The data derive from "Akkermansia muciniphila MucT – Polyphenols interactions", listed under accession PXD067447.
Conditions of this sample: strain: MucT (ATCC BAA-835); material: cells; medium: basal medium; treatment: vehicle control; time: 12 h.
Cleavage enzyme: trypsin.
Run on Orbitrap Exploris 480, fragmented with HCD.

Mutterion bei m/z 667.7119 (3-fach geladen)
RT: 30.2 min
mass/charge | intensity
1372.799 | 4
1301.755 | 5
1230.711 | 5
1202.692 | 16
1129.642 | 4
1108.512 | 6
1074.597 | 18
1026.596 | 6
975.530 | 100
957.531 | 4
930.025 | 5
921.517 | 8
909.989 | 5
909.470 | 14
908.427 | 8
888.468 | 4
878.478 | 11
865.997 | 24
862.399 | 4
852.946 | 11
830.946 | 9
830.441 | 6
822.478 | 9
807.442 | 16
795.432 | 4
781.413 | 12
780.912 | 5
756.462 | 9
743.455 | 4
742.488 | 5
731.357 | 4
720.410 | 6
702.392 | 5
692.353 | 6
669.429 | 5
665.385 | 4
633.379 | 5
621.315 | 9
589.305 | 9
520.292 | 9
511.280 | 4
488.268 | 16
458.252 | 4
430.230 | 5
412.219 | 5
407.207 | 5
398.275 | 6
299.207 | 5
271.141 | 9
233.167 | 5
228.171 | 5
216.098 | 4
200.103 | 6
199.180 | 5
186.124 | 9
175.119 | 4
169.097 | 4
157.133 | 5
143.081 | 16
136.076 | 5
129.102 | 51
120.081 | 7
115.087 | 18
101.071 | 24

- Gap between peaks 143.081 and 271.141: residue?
  The step is 128.060; glutamine (Q) has residue mass 128.059 and matches it.

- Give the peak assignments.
  y1 = 175.119, y3 = 407.207, y4 = 520.292, y5 = 633.379, y6 = 720.410, y7 = 807.442, y8 = 878.478, y9 = 975.530, y9 2+ = 488.268, y10 = 1074.597, y11 = 1202.692, y12 = 1301.755, y13 = 1372.799, y16 2+ = 822.478, y17 2+ = 865.997, y18 2+ = 930.025, b2 = 143.081, b3 = 271.141, b11 = 1026.596, y6-H2O = 702.392, y18-NH3 2+ = 921.517, a2 = 115.087, int(PA) = 169.097, int(AQ) = 200.103, int(QS) = 216.098, int(VK) = 228.171, int(AVK) = 299.207, int(AVKV) = 398.275, Imm-Q = 101.071

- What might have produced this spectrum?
  AAQSGTIAVKVPASSLLMTR (confidence 99%)

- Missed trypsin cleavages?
  Number missed: 1, directly after K10.

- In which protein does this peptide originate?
  Alpha-1,3-galactosidase B (glaB, B2UNU8), residues 61 to 80.

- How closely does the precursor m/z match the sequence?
  Referenced to the computed m/z of 667.7102, the error is +2.5 ppm.

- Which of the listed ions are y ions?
  y1, y3, y4, y5, y6, y7, y8, y9, y10, y11, y12, y13, y16, y17 and y18.